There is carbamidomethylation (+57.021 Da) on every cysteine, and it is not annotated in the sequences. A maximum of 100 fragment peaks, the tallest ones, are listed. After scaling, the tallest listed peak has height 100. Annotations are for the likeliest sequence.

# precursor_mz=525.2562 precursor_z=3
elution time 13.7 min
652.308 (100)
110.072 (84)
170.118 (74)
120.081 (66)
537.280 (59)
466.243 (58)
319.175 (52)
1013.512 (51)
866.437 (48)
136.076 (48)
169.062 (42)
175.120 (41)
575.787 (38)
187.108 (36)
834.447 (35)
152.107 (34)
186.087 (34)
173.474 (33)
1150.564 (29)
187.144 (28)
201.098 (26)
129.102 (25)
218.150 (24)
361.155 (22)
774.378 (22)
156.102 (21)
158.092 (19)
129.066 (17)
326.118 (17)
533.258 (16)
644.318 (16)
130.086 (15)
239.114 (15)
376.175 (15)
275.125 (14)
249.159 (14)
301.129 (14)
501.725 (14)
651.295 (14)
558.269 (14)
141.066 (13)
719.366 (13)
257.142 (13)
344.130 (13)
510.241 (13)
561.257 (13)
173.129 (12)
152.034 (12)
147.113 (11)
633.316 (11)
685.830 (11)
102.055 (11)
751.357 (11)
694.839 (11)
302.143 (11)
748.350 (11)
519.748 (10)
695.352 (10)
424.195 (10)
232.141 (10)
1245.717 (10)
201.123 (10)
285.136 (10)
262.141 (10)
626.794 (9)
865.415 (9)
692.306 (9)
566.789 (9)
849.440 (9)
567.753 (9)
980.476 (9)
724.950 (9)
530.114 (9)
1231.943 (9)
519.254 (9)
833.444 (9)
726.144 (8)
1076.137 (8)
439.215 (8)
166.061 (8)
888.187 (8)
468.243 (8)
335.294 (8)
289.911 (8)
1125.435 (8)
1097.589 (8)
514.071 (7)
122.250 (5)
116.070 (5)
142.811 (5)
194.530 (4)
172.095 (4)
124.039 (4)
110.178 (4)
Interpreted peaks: y1 +R at 175.12, y2 +G at 232.14, y3 +S at 319.18, y4 +F at 466.24, y5 +A at 537.28, y6 +D at 652.31, y7 +K[hydroxyisobutyryl] at 866.44, y8 +F at 1013.51, y9 +H at 1150.56, y9^2 at 575.79, y10^2 +H at 644.32, y11^2 +T at 694.84, b2 +GQ at 186.09, b4 +TH at 424.20, b5 +H at 561.26, y3-17 at 302.14, y9-18^2 at 566.79, y11-18^2 at 685.83, b2-17 at 169.06, b8-18^2 at 510.24, a2 at 158.09, a5 at 533.26, internal-TH at 239.11, internal-HF-28 at 257.14, internal-HH at 275.13, internal-HF at 285.14, internal-THH at 376.18, immonium H at 110.07, immonium F at 120.08
Match: GQTHHFK[hydroxyisobutyryl]DAFSGR
How sure: very likely
PTMs: hydroxyisobutyrylation on K7
Monoisotopic mass: 1572.7433 Da
Share of listed intensity explained: 49%
Backbone bonds with an ion: 11 of 12
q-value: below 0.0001
Residues whose order the peaks leave open: G1-Q2

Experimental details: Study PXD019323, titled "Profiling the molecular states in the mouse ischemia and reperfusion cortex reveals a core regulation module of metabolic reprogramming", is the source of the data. Species: Mus musculus. The protein sample was treated with trypsin for digestion. Fragmentation by HCD; spectra measured on Q Exactive Plus.